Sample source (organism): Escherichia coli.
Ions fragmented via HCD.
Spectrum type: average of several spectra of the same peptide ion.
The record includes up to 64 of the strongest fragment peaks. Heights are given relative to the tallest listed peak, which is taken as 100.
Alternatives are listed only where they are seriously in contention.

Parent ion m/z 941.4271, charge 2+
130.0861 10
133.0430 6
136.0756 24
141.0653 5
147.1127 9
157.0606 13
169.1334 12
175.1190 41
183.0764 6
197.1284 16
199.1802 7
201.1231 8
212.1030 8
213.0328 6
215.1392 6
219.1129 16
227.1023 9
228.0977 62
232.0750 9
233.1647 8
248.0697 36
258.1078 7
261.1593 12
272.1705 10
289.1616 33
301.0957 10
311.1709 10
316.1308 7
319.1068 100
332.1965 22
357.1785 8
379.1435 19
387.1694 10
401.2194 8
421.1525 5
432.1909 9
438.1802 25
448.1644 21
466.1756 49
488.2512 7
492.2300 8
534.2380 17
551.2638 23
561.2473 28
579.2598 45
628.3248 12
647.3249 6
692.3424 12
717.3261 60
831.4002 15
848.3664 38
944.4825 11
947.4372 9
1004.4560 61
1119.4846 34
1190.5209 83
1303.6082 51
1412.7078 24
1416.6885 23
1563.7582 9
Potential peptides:
1. SC(+57.02)AFLIADGVMPSN(+0.98)ENR 75%
2. SC(+57.02)AFLIADGVMPSNEN(+0.98)R 25%
Too few site-determining ions to place the modification firmly.
From protein: Alanine--tRNA ligase (alaS, P00957) | Species: Escherichia coli
Peaks accounted for, assuming the first: 133.04 = immonium C(cam); 175.12 = y1; 219.11 = int. AF; 232.08 = int. C(+57.02)A; 233.16 = int. FL-CO; 248.07 = b2; 261.16 = int. FL; 289.16 = y2; 301.10 = b3-H2O; 316.13 = int. MPS; 319.11 = b3; 332.20 = int. AFL; 357.18 = int. IADG; 379.14 = int. C(+57.02)AF; 438.18 = a4; 448.16 = b4-H2O; 466.18 = b4; 492.23 = int. C(+57.02)AFL; 551.26 = a5; 561.25 = b5-H2O; 579.26 = b5; 692.34 = b6; 717.33 = y6; 848.37 = y7; 947.44 = y8; 1004.46 = y9; 1119.48 = y10; 1190.52 = y11; 1303.61 = y12; 1416.69 = y13; 1563.76 = y14